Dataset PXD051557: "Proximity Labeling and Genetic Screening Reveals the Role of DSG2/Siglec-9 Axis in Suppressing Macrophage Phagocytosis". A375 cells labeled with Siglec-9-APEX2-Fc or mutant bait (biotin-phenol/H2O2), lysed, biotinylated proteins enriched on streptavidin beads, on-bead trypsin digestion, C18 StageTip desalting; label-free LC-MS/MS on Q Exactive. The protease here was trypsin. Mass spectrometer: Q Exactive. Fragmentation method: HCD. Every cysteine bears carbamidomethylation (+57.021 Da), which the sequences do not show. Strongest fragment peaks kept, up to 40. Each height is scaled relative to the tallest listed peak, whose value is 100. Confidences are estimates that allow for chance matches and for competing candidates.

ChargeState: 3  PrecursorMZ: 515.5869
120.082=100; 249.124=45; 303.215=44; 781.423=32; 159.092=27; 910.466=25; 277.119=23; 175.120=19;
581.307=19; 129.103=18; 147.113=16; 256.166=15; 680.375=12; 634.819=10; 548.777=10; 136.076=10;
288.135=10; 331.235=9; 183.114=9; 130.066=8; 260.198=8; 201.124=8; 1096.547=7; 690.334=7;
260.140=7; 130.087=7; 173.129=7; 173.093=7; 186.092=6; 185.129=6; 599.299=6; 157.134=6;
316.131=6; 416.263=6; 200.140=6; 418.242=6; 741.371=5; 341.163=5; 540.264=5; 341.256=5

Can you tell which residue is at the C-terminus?
Arginine (R).

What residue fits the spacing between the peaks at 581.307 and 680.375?
The spacing of 99.068 matches valine (V), whose residue mass is 99.068.

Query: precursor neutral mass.
Take the m/z, subtract 1.00728, multiply what remains by 3, and you get 1543.739 Da.

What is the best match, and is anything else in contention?
FEATWETVYDKR, 0.99

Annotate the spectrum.
120.082 [imm. F], 249.124 [a2+], 303.215 [y2+], 781.423 [y6+], 159.092 [imm. W], 910.466 [y7+], 277.119 [b2+], 175.120 [y1+], 581.307 [y4+], 680.375 [y5+], 634.819 [y10++], 548.777 [y8++], 136.076 [imm. Y], 288.135 [TW internal], 183.114 [TV-H2O internal], 201.124 [TV internal], 1096.547 [y8+], 690.334 [y11-H2O++], 260.140 [TW-CO internal], 173.129 [TV-CO internal], 173.093 [AT internal], 599.299 [y9++], 316.131 [WE internal], 418.242 [y3+], 540.264 [y8-NH3++]

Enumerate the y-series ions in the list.
y1, y2, y3, y4, y5, y6, y7, y8, y9 and y10.

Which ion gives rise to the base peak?
For m/z 120.082, the assignment is imm. F: the immonium ion of phenylalanine.

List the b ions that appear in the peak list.
b2.

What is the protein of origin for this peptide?
Adhesion G protein-coupled receptor L2 (ADGRL2, O95490), residues 298 to 309.